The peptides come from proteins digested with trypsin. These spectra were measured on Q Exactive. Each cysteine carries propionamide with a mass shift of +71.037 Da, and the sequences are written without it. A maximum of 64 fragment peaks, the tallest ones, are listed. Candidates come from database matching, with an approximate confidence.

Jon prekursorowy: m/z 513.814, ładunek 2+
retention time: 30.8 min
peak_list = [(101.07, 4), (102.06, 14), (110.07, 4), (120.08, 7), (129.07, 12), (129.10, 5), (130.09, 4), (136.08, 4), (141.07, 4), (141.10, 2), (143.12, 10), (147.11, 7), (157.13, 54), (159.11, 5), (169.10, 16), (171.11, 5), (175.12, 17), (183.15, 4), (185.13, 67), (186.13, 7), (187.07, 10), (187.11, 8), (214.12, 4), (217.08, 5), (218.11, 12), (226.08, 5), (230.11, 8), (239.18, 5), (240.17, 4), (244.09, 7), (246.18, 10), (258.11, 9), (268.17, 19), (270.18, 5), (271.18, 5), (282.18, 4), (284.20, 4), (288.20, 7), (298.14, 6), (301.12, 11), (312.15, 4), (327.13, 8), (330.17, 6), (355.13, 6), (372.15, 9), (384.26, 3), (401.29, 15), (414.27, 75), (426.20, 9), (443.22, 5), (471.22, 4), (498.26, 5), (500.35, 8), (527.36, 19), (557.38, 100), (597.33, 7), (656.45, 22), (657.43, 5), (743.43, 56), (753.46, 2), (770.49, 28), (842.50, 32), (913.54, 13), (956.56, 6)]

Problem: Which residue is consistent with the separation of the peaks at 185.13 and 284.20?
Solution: Observed difference: 99.07. Matching residue: valine (V). Residue mass: 99.07.

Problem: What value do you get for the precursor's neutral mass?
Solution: 1025.613 Da, found by subtracting 1.00728 from the m/z and multiplying the difference by 2.

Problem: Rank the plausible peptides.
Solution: LAVSELPAVK, firm, 99%

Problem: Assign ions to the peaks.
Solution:
m/z 102.06: immonium E
m/z 129.10: y_1-H2O+
m/z 130.09: y_1-NH3+
m/z 141.10: internal PA-CO
m/z 143.12: internal AV-CO
m/z 147.11: y_1+
m/z 157.13: a_2+
m/z 159.11: internal VS-CO
m/z 169.10: internal PA
m/z 171.11: internal AV
m/z 185.13: b_2+
m/z 187.11: internal VS
m/z 217.08: internal SE
m/z 246.18: y_2+
m/z 268.17: internal PAV
m/z 282.18: internal LPA
m/z 284.20: b_3+
m/z 312.15: internal SEL-H2O
m/z 330.17: internal SEL
m/z 414.27: y_4+
m/z 527.36: y_5+
m/z 743.43: y_7+
m/z 842.50: y_8+
m/z 913.54: y_9+

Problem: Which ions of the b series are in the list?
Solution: b2 and b3.

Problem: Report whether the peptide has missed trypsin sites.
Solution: Zero.

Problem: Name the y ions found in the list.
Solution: y1, y2, y4, y5, y7, y8 and y9.

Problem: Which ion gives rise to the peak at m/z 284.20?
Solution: mz=284.20; ion=b_3+; description=the first 3 residues (LAV), charge 1+